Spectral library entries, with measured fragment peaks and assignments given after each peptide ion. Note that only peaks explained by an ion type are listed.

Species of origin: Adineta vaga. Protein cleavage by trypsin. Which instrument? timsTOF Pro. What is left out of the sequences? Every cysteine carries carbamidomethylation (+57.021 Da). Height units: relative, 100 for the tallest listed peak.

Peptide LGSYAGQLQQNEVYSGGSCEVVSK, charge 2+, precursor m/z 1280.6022
(333.214, 31) y3,
(371.168, 19) int(QQN),
(432.285, 22) y4,
(471.220, 18) int(QNEV),
(492.253, 30) b5,
(561.327, 27) y5,
(649.330, 15) a7,
(659.320, 15) b7-H2O,
(660.303, 18) b7-NH3,
(677.323, 60) b7,
(721.355, 27) y6,
(762.411, 38) a8,
(772.406, 35) b8-H2O,
(790.412, 66) b8,
(808.381, 31) y7,
(918.463, 42) b9,
(922.420, 65) y9,
(1009.462, 74) y10,
(1046.525, 48) b10,
(1070.484, 29) y20(2+),
(1152.033, 38) y21(2+),
(1154.513, 15) y11-H2O,
(1160.576, 15) b11,
(1172.515, 100) y11,
(1271.601, 21) y12,
(1272.099, 95) precursor-NH3(2+),
(1388.669, 17) b13
P(correct): 0.99

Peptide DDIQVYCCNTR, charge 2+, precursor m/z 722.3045
(231.060, 5) b2,
(316.150, 7) a3,
(341.221, 2) int(IQV),
(344.146, 25) b3,
(390.208, 7) y3,
(437.172, 6) y6(2+),
(444.209, 4) a4,
(454.195, 3) b4-H2O,
(472.206, 45) b4,
(533.213, 3) y4-NH3,
(541.738, 6) y8-H2O(2+),
(542.230, 3) y8-NH3(2+),
(542.733, 4) y8-NH3(2+) isotope,
(543.279, 7) a5,
(550.244, 22) y4,
(554.252, 4) b5-NH3,
(571.275, 29) b5,
(710.273, 48) y5,
(734.337, 2) b6,
(873.336, 100) y6,
(876.347, 7) b7-H2O,
(972.402, 58) y7,
(1083.437, 12) y8-NH3,
(1100.457, 29) y8
P(correct): 0.99

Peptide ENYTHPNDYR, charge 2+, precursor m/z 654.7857
(338.185, 22) y2,
(453.216, 7) y3,
(508.209, 17) b4,
(617.270, 18) a5,
(627.255, 21) b5-H2O,
(645.259, 17) b5,
(645.788, 44) precursor-H2O(2+),
(646.280, 35) precursor-NH3(2+),
(664.305, 100) y5,
(801.363, 9) y6,
(902.395, 6) y7
P(correct): 0.95